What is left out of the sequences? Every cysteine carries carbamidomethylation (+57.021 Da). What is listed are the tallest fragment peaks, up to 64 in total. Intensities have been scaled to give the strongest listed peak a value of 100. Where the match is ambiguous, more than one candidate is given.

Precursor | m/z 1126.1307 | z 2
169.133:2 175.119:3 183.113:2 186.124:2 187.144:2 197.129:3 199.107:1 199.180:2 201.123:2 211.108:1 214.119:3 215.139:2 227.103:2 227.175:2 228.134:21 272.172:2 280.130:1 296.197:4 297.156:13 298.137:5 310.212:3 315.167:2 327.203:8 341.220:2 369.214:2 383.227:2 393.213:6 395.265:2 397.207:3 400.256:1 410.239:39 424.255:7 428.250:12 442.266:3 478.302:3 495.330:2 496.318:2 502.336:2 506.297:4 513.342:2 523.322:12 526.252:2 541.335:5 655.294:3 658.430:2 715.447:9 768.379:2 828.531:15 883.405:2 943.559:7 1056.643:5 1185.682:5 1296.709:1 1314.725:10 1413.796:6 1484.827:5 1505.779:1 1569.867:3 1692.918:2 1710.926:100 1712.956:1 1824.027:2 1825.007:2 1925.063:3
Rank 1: INVTIPEAVEEIDIGGVTLIR (confidence 99%)
PTMs: none | Chemical formula: C100H171N25O33 | Precursor mass error: -0.1 ppm | Matched intensity: 84% | Bonds covered: 15 of 20 | From protein: MGS-like domain-containing protein (BJF96_g4752, A0A2J8CVR0) | Position in protein: 113-133 | Taxon: Verticillium dahliae | Observed mass: 2250.247 Da | Stretches of unproven order: I1-N2, P6-E7, G16-V17, T18-I20
Identified fragments: y1+ = 175.119; int(VT-H2O) = 183.113; int(NV-CO) = 186.124; int(TI-CO) = 187.144; int(TI-H2O) = 197.129; int(PE-CO) = 199.107; int(LI-CO) = 199.180; int(VT) = 201.123; b2-NH3+ = 211.108; int(NV) = 214.119; int(TI) = 215.139; int(PE) = 227.103; int(LI) = 227.175; b2+ = 228.134; int(NVT-H2O) = 297.156; int(NVT) = 315.167; b3+ = 327.203; int(PEAV) = 397.207; a4+ = 400.256; b4-H2O+ = 410.239; b4+ = 428.250; y4+ = 502.336; a5+ = 513.342; b5-H2O+ = 523.322; int(PEAVE) = 526.252; b5+ = 541.335; int(PEAVEE) = 655.294; y6+ = 658.430; y7+ = 715.447; y8+ = 828.531; y9+ = 943.559; y10+ = 1056.643; y11+ = 1185.682; y12-H2O+ = 1296.709; y12+ = 1314.725; y13+ = 1413.796; y14+ = 1484.827; y16-H2O+ = 1692.918; y16+ = 1710.926; y17+ = 1824.027; y18+ = 1925.063

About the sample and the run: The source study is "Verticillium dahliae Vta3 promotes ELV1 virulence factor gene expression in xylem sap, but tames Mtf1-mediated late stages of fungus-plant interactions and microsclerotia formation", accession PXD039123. Organism(s): Verticillium dahliae JR2. Digested with trypsin. Mass spectrometer: Q Exactive HF. The software merged each recognised isotope cluster into one peak at charge 1.